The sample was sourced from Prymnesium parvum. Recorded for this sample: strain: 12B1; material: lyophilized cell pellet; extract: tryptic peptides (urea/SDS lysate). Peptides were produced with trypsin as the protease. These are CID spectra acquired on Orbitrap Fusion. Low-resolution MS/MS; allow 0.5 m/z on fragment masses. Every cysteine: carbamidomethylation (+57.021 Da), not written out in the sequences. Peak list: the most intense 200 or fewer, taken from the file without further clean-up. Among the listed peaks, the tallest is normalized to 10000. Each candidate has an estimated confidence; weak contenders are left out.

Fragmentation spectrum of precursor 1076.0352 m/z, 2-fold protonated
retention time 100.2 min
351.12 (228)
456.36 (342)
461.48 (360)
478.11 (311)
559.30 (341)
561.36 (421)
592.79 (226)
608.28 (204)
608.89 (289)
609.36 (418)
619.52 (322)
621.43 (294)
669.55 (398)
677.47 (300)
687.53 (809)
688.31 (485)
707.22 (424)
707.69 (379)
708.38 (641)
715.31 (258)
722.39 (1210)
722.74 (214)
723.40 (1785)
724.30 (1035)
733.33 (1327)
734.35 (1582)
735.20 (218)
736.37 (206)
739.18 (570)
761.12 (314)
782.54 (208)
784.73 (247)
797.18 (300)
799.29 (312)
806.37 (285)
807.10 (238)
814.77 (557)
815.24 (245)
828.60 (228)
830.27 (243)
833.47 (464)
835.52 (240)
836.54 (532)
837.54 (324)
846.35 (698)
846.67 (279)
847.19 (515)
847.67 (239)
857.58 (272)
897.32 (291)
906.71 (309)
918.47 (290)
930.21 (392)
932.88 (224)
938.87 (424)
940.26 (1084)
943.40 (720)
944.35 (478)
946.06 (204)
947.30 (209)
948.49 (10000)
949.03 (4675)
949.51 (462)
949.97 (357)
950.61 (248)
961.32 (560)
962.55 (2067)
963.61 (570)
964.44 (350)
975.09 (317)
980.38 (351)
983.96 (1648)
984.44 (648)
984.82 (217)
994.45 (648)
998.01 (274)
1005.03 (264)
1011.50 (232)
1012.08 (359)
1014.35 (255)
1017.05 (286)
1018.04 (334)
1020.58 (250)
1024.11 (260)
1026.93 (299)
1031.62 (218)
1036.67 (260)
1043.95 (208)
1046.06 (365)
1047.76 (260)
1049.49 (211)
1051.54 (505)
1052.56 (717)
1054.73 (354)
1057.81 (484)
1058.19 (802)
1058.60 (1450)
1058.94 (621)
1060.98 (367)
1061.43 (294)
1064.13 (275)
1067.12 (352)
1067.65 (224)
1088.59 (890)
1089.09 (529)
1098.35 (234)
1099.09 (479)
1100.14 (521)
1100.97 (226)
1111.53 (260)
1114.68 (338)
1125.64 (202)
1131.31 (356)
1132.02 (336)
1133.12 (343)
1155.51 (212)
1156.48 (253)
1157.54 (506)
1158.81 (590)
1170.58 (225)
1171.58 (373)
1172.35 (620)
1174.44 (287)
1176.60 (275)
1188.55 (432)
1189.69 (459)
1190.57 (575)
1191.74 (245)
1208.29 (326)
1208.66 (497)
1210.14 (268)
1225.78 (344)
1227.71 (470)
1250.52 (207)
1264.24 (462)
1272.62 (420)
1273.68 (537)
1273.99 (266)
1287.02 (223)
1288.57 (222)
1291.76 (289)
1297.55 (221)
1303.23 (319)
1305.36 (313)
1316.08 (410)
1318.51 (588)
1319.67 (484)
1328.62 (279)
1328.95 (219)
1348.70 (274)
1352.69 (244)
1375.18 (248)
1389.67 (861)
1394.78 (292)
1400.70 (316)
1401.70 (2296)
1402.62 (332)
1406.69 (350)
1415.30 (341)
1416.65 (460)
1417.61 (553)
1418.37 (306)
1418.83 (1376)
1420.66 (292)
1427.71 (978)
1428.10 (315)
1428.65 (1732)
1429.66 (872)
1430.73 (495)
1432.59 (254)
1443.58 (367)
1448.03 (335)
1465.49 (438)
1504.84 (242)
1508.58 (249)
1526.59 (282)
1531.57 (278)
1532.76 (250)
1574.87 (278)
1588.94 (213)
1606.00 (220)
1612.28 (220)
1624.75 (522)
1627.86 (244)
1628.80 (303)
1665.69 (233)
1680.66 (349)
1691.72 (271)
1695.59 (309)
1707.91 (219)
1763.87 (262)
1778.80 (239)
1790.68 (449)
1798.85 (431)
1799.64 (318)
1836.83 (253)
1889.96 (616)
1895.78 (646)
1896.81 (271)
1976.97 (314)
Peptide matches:
1) ALAPPNSVEDTIQQYYVSR (almost certain)
Molecular formula: C95H147N25O32
Precursor error: -4.0 ppm
Share of listed intensity explained: 23%
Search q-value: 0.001
Organism: Prymnesium parvum
Measured neutral mass: 2150.056 Da
Order not fixed by the main ion series: A1-L2, P5-V8, T11-I12, Y16-V17
Peaks accounted for:
687.53 → y5
722.39 → a8
733.33 → b8-NH3
943.40 → y7
944.35 → y7 iso1
948.49 → y16²⁺
983.96 → y17²⁺
994.45 → b10
1157.54 → y9
1190.57 → b12-H2O
1191.74 → b12-H2O iso1
1208.66 → b12
1272.62 → y10
1401.70 → y11
1402.62 → y11 iso1
1627.86 → b15
1628.80 → b15 iso1
1798.85 → y15
1889.96 → b17
1976.97 → b18